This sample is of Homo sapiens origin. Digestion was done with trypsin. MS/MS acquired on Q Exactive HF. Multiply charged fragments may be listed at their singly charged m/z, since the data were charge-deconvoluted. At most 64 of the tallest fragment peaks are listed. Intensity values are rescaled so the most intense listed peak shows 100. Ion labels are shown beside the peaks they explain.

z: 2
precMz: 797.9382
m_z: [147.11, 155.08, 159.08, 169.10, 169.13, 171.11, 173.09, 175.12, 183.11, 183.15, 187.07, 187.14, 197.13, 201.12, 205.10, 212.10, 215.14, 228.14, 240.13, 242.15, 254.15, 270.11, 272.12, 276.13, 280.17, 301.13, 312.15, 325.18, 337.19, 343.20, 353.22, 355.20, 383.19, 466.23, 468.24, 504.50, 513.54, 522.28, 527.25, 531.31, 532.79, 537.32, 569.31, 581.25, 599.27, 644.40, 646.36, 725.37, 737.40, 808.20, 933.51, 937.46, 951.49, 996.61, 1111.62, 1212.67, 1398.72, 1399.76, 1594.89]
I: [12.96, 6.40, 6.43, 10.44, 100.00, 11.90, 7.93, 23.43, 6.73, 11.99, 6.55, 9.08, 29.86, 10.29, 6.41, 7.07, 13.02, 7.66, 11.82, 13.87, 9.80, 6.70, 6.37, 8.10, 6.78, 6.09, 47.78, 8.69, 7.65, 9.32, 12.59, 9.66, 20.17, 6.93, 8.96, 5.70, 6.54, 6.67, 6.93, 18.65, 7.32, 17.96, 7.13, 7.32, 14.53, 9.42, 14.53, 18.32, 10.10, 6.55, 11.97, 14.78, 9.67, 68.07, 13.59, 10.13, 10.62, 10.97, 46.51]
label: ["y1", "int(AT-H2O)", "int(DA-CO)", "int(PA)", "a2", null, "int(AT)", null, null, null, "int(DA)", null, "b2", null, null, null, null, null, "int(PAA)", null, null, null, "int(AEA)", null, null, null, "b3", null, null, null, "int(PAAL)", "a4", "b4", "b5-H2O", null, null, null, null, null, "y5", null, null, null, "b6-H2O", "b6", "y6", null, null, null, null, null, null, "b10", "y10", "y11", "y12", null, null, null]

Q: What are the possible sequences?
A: PVDATDPAALIAEALK - confident

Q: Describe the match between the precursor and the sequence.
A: The error is +0.3 ppm, given a calculated m/z of 797.9380.

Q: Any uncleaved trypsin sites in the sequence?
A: Missed cleavages: none.